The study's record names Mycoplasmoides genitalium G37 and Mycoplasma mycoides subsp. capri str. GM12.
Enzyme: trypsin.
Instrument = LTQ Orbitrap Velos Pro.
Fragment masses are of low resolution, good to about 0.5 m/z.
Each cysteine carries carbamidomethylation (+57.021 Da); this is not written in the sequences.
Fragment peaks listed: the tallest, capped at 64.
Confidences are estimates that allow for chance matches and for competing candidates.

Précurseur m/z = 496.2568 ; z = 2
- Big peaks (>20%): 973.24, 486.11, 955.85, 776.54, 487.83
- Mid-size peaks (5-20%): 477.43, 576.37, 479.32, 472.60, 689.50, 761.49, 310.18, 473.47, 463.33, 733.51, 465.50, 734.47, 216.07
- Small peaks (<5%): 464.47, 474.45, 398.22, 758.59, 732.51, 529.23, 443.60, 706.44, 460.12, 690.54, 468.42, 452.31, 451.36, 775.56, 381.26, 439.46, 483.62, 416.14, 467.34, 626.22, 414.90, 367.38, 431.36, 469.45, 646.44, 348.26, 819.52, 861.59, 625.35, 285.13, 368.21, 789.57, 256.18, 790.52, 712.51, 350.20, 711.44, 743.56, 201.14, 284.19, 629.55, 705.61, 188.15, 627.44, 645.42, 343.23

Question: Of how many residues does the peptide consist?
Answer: Length: 9 residues.

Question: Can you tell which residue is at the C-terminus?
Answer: K = lysine.

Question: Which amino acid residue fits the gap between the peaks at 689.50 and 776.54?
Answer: The two peaks differ by 87.04; this matches serine (S), residue mass 87.03.

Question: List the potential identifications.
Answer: NTSLIDNSK
Confidence: firm, 99%

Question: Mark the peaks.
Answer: {"b3-H2O": 285.13, "y3": 348.26, "b4-H2O": 398.22, "y4": 463.33, "y5": 576.37, "y6": 689.50, "y6 M+1": 690.54, "y7": 776.54}

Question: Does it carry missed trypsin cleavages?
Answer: No.

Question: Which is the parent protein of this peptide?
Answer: Lipoprotein (TS59_0548, A0AAE2JSU1, Mycoplasma mycoides), residues 795 to 803.